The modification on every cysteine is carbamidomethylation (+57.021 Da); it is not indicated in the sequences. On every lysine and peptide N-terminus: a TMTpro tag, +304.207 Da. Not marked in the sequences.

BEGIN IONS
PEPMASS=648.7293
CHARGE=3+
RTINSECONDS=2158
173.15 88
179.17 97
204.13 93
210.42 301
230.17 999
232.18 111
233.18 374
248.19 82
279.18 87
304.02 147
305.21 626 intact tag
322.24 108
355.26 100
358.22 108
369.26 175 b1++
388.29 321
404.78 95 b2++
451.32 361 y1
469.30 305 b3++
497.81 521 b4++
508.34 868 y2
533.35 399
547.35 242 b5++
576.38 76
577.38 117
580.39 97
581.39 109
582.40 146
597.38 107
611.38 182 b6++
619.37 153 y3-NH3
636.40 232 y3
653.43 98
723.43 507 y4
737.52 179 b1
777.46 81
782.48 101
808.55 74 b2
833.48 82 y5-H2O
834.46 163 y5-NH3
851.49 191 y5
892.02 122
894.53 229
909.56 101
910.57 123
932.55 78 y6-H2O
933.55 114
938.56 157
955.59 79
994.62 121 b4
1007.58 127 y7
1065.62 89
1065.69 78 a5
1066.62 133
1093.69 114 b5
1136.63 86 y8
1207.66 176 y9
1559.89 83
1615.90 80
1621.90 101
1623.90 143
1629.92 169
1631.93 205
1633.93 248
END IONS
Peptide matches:
1. KAEGVQSQGK | near certain, 99%
Formula: C66[13C]21H149N17[15N]6O25
Precursor error: +2.0 ppm
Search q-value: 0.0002
From protein: Ribosome-binding protein 1 (Rrbp1, F1M853)
Location: 551-560
Species: Rattus norvegicus
Order taken from the database: none

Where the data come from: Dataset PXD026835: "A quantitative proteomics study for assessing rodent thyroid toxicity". The biological material was derived from Rattus norvegicus. Male Wistar rats were fed the direct thyroid toxicant propylthiouracil or the indirect toxicant phenytoin at two doses for 2 or 4 weeks, or 4 weeks plus 2 weeks recovery, with vehicle-diet controls, to study thyroid toxicity by multi-omics. Liver and thyroid proteomes were measured in TMTpro 16-plex mixes, each combining treatment groups, controls and a pooled reference. The runs here are the two fractions of one liver TMT mix. The sample: strain: Wistar (RjHan:WI), male; material: liver; fraction: 1. Digested with trypsin. Setup: Q Exactive HF, HCD.